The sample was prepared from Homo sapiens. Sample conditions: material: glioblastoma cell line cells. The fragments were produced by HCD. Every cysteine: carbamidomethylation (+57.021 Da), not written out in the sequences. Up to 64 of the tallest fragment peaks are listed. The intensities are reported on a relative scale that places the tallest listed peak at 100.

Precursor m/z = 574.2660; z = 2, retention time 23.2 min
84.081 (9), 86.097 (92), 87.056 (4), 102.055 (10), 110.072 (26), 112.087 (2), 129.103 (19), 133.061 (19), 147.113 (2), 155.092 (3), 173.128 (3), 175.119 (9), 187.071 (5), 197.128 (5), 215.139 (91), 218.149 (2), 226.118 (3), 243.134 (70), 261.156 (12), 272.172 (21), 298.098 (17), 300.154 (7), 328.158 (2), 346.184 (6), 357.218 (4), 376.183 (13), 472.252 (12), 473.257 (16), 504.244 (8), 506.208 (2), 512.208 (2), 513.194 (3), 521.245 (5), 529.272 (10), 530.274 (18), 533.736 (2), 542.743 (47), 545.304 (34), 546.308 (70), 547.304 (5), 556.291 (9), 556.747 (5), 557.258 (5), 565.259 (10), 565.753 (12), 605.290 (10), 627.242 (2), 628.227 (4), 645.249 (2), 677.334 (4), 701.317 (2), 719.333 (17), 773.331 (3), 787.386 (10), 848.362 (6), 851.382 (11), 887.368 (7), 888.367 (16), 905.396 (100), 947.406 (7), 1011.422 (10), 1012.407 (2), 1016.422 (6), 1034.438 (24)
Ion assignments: 84.081 (immonium K-17) | 86.097 (immonium L/I) | 87.056 (immonium N) | 102.055 (immonium E) | 133.061 (y1) | 187.071 (int(EG)) | 215.139 (a2) | 243.134 (b2) | 261.156 (y2) | 300.154 (b3) | 376.183 (y3) | 504.244 (y4) | 565.259 (prec-18^2) | 565.753 (prec-17^2) | 605.290 (y5) | 701.317 (y6-18) | 719.333 (y6) | 887.368 (b8) | 888.367 (y8-17) | 905.396 (y8) | 1016.422 (y9-18) | 1034.438 (y9)
Best match: LEGENTQDKN - high
Calculated mass: 1146.5153 Da
From protein: Staphylococcal nuclease domain-containing protein 1 (SND1, Q7KZF4)
Order not fixed by the main ion series: none